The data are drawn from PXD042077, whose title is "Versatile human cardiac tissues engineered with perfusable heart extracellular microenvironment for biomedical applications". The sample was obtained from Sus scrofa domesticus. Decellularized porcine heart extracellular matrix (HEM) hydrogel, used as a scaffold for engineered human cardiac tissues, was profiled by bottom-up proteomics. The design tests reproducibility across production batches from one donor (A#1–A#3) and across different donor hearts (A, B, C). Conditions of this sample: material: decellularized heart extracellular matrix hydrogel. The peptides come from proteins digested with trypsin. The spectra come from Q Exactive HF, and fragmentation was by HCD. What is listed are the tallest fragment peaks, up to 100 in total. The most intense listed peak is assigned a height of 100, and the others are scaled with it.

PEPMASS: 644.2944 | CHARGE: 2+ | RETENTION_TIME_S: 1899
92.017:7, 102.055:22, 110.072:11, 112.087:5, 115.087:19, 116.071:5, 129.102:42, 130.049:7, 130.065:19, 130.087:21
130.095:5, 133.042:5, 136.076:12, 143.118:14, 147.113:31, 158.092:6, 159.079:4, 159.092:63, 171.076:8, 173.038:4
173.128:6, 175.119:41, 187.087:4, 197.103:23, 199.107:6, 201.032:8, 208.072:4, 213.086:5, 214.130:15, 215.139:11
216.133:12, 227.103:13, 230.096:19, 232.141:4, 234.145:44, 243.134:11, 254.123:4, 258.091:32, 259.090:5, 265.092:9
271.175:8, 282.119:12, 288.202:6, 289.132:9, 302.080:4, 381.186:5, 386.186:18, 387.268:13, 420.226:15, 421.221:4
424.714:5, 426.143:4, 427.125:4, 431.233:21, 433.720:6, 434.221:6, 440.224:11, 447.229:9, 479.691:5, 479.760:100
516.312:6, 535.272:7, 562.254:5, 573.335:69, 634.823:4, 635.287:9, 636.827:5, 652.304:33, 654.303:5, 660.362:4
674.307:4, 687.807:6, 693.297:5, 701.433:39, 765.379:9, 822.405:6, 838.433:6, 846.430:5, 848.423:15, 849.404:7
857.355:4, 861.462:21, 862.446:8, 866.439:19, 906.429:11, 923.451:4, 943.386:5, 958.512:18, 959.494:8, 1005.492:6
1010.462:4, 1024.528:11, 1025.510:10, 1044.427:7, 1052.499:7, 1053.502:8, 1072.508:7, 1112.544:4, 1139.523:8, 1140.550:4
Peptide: C[Pyro-carbamidomethyl]GEPC[Carbamidomethyl]KGEVLR [0.75] or something unlisted [0.25]
Assigned peaks: 102.055 imm(E); 112.087 imm(R-17); 133.042 imm(C(cam)); 158.092 y1-17; 173.038 a2; 175.119 y1; 201.032 b2; 271.175 y2-17; 288.202 y2; 302.080 a3; 386.186 internal PC[Carbamidomethyl]K; 387.268 y3; 427.125 b4; 431.233 y7^2+; 479.760 y8^2+; 516.312 y4; 535.272 y9-18^2+; 573.335 y5; 635.287 precursor-18^2+; 701.433 y6; 861.462 y7; 958.512 y8